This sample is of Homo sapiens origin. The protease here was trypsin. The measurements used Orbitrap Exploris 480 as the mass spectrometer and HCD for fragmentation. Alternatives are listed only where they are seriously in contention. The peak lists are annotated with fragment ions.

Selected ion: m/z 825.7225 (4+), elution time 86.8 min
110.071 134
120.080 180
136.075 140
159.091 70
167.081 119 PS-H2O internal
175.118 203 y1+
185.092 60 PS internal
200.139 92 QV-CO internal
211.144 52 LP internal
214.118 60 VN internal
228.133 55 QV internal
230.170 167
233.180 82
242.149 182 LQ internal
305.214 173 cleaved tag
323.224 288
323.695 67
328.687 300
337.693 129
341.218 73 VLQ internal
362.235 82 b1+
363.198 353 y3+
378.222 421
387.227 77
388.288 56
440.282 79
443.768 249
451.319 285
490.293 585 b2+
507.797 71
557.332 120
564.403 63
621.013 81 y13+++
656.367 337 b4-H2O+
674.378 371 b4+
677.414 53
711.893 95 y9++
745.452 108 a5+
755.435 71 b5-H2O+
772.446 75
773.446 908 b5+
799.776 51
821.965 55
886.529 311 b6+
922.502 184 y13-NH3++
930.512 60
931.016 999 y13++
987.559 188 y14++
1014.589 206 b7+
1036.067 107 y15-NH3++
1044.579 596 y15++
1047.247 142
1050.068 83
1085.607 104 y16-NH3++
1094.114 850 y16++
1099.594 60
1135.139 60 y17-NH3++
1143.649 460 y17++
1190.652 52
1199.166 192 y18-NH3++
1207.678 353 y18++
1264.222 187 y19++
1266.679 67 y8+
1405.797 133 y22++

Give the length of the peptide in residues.
24 residues.

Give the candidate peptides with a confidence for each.
(tmtpro)-GQPSVLQVVNLPIVERPVC(cam)K(tmtpro)DSTR (confidence 0.99)

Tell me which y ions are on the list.
y1, y3, y8, y9, y13, y14, y15, y16, y17, y18, y19 and y22.